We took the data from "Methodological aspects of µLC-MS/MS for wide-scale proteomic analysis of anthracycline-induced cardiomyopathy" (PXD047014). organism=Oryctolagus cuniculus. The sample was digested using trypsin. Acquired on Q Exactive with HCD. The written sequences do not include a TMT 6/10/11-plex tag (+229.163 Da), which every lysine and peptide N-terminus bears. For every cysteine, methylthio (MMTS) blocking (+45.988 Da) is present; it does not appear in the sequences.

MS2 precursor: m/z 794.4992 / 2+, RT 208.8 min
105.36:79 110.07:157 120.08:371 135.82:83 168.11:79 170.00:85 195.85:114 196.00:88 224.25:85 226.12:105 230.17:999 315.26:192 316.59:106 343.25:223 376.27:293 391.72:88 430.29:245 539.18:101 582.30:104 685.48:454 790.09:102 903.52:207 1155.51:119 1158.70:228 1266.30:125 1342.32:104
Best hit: ISPGAFTPLVK - 90%
Calculated monoisotopic mass: 1586.9802 Da
Precursor mass error: +2.3 ppm
Backbone bonds with an ion: 4 of 10
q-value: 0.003
From protein: Decorin (DCN, Q28888)
Location: 121-131
Protein's organism: Oryctolagus cuniculus
Neutral mass: 1586.984 Da
Assignments: 376.27 = y1 | 685.48 = y4 | 1158.70 = y9 | 343.25 = b1 | 430.29 = b2 | 315.26 = a1 | 226.12 = int PGA | 120.08 = immonium F | 230.17 = intact tag